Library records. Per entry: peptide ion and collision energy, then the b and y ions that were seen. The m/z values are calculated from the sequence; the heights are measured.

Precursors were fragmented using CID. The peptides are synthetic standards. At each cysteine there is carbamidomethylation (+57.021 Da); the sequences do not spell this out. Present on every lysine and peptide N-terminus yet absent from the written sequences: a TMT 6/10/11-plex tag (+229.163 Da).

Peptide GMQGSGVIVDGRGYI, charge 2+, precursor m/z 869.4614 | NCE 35
287.192	30	b1
390.206	40	y7(2+)
418.232	50	b2
546.291	80	b3
565.309	879	y5
603.312	40	b4
660.849	10	y13(2+)
680.336	90	y6
690.344	60	b5
693.872	110	b12(2+)
722.382	60	b13(2+)
747.366	100	b6
779.405	80	y7
803.914	150	b14(2+)
846.434	240	b7
892.489	60	y8
959.518	210	b8
991.557	10	y9
1048.579	40	y10
1058.587	150	b9
1135.611	30	y11
1173.614	999	b10
1192.632	100	y12
1230.635	20	b11
1320.691	30	y13
1451.731	20	y14

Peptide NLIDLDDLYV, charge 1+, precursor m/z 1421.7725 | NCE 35
457.297	60	b2
570.381	120	b3
685.408	480	b4
798.492	130	b5
913.519	430	b6
1028.546	999	b7
1141.630	879	b8
1304.694	899	b9

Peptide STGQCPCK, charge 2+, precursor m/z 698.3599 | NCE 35
317.202	140	b1
376.276	210	y1
397.199	20	y4(2+)
418.250	90	b2
461.228	10	y5(2+)
475.271	80	b3
489.739	30	y6(2+)
536.306	200	y2
540.262	50	y7(2+)
603.330	380	b4
633.359	999	y3
763.361	390	b5
793.390	300	y4
860.413	20	b6
921.448	50	y5
978.470	190	y6
1020.444	120	b7
1079.518	210	y7

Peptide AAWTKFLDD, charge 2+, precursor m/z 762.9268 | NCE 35
301.207	50	b1
372.244	60	b2
509.224	110	y4
558.324	50	b3
582.352	190	b6(2+)
638.895	200	b7(2+)
659.371	30	b4
696.408	999	b8(2+)
866.482	50	y5
967.530	80	y6
1016.629	10	b5
1153.609	70	y7
1224.646	80	y8

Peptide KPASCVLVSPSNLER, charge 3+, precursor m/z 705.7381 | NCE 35
294.218	30	b1(2+)
358.190	20	y6(2+)
378.263	20	b3(2+)
401.706	10	y7(2+)
421.779	30	b4(2+)
501.794	320	b5(2+)
531.289	20	y4
551.328	460	b6(2+)
587.428	100	b1
607.870	999	b7(2+)
618.321	30	y5
657.404	470	b8(2+)
680.848	10	y12(2+)
684.481	150	b2
715.373	240	y6
716.367	70	y13(2+)
755.518	10	b3
764.893	30	y14(2+)
792.963	10	b11(2+)
802.405	440	y7
842.550	10	b4
849.984	30	b12(2+)
901.474	310	y8
906.526	40	b13(2+)
971.048	100	b14(2+)
1002.581	10	b5
1014.558	190	y9
1101.649	30	b6
1113.626	40	y10
1214.733	20	b7
1273.657	10	y11
1313.802	30	b8
1360.689	10	y12
1400.834	10	b9
1528.779	30	y14

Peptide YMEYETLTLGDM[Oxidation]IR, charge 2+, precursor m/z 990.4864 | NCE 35
393.234	333	b1
653.317	999	b3
816.380	333	b4
945.423	666	b5
1046.470	333	b6
1159.554	666	b7
1260.602	333	b8
1327.656	333	y11
1545.734	999	b11

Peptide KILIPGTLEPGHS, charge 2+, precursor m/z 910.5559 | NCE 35
300.130	10	y3
397.183	380	y4
526.226	20	y5
587.428	110	b1
591.405	40	b7(2+)
639.310	30	y6
647.947	70	b8(2+)
700.512	130	b2
712.468	330	b9(2+)
740.357	10	y7
760.994	90	b10(2+)
789.505	120	b11(2+)
797.379	30	y8
813.596	360	b3
858.035	679	b12(2+)
894.432	340	y9
926.680	839	b4
1007.516	30	y10
1080.755	30	b6
1120.600	30	y11
1181.802	70	b7
1233.684	30	y12
1294.886	120	b8
1423.929	999	b9
1578.003	40	b11

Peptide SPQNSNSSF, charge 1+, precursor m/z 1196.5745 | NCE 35
340.150	10	y3
541.225	60	y5
542.314	120	b3
655.268	40	y6
656.357	190	b4
743.389	160	b5
857.431	350	b6
880.380	999	y8
944.464	390	b7
1031.495	450	b8

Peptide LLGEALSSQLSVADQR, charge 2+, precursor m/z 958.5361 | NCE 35
303.178	490	y2
343.254	130	b1
418.204	10	y3
456.338	170	b2
489.242	70	y4
513.360	40	b3
588.310	30	y5
637.839	20	y12(2+)
642.402	290	b4
675.342	90	y6
713.440	200	b5
787.413	20	y15(2+)
788.426	50	y7
826.524	260	b6
913.556	230	b7
916.485	120	y8
1000.588	110	b8
1003.517	160	y9
1090.549	270	y10
1128.646	90	b9
1203.633	120	y11
1241.730	120	b10
1274.670	290	y12
1328.762	100	b11
1403.713	30	y13
1427.831	60	b12
1460.734	280	y14
1498.868	110	b13
1573.818	140	y15
1613.895	999	b14
1741.953	70	b15

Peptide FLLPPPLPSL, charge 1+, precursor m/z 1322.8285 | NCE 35
377.239	10	b1
490.323	90	b2
526.324	30	y5
603.407	310	b3
623.376	120	y6
700.460	130	b4
720.429	999	y7
797.512	10	b5
833.513	90	y8
894.565	110	b6
946.597	60	y9
1007.649	320	b7
1104.702	10	b8
1191.734	899	b9

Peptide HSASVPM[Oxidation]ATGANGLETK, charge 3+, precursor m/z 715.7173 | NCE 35
367.229	95	b1
376.276	428	y1
445.761	48	y6(2+)
454.261	48	b2
477.323	666	y2
478.247	333	b7(2+)
481.279	143	y7(2+)
509.790	48	y8(2+)
513.766	285	b8(2+)
525.298	143	b3
560.314	190	y9(2+)
564.289	428	b9(2+)
592.800	428	b10(2+)
595.833	95	y10(2+)
606.366	999	y3
612.330	238	b4
628.319	856	b11(2+)
669.350	190	y11(2+)
685.340	714	b12(2+)
767.411	95	y13(2+)
770.393	856	b14(2+)
776.472	523	y5
808.451	95	b6
834.914	714	b15(2+)
846.445	95	y15(2+)
885.438	380	b16(2+)
890.514	190	y6
955.487	143	b7
961.552	143	y7
1018.573	143	y8
1026.524	190	b8
1127.572	95	b9
1184.593	95	b10
1255.630	95	b11

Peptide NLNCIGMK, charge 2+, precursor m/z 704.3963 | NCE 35
344.213	559	b1
376.276	519	y1
457.297	320	b2
507.316	180	y2
564.338	999	y3
571.340	430	b3
677.422	450	y4
731.371	490	b4
837.452	420	y5
844.455	410	b5
901.476	300	b6
951.495	709	y6
1032.517	260	b7
1064.579	380	y7

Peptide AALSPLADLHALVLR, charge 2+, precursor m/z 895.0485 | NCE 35
288.203	10	y2
301.207	190	b1
372.244	440	b2
387.271	20	y3
485.328	490	b3
500.355	40	y4
504.303	10	y9(2+)
560.846	10	y10(2+)
571.393	70	y5
572.361	589	b4
609.856	240	b10(2+)
645.374	360	b11(2+)
701.916	250	b12(2+)
708.452	130	y6
709.430	50	y13(2+)
751.451	150	b13(2+)
782.497	120	b6
807.993	50	b14(2+)
821.536	989	y7
853.534	120	b7
936.562	140	y8
968.561	699	b8
1007.600	100	y9
1081.646	150	b9
1120.684	50	y10
1217.736	999	y11
1218.704	490	b10
1289.741	40	b11
1304.769	599	y12
1402.826	30	b12
1417.853	210	y13
1488.890	130	y14
1501.894	70	b13
1614.978	60	b14

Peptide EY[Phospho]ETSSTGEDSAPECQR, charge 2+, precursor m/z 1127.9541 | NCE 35
359.213	20	b1
463.208	120	y3
592.251	20	y4
602.242	30	b2
689.304	519	y5
731.285	100	b3
760.341	120	y6
832.333	40	b4
847.373	999	y7
919.365	20	b5
962.400	200	y8
1006.397	20	b6
1091.442	60	y9
1107.444	10	b7
1148.464	130	y10
1164.466	20	b8
1249.511	90	y11
1293.509	160	b9
1336.543	90	y12
1408.536	719	b10
1423.575	90	y13
1495.568	50	b11
1524.623	90	y14
1566.605	80	b12
1653.666	20	y15
1792.700	60	b14
1896.695	20	y16